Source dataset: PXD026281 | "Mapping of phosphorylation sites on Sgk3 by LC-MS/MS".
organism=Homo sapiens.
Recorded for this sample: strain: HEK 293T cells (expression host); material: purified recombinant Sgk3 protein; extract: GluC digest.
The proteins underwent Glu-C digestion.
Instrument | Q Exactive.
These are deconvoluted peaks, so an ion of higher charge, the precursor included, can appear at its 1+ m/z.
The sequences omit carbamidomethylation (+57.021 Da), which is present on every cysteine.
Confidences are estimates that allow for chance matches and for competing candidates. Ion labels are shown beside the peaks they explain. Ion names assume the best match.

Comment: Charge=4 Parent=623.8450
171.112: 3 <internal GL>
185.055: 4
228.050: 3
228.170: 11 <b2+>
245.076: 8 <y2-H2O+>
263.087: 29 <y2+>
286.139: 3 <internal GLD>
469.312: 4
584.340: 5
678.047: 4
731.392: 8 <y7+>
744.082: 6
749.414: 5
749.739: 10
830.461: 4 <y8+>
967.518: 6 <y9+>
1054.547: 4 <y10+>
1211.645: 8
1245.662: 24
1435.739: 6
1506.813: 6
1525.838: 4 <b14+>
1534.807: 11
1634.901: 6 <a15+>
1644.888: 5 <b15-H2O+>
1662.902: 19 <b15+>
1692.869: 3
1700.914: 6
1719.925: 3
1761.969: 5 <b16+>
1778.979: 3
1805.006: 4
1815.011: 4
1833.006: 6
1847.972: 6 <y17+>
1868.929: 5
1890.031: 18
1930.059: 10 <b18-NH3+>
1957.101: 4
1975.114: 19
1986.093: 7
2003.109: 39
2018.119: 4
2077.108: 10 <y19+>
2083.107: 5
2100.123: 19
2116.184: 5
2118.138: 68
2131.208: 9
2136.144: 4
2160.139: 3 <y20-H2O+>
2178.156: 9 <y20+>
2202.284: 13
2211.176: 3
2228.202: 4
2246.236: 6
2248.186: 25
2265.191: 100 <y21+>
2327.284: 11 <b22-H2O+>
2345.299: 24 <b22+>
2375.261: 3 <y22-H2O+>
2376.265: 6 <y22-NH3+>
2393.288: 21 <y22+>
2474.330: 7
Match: VKSTTKTQRIASHSHVKGLGLDE
Estimated confidence: 99%
Other possibilities: nothing close
Error: +0.1 ppm; Cleavages seen: 11 of 22; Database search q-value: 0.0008; Protein match: RuvB-like 1 (RUVBL1, Q9Y265); Location: 6-28; Taxon: Homo sapiens; Measured neutral mass: 2491.351 Da; Residues the ladder does not order: T5-K6, T7-H13, K17-L21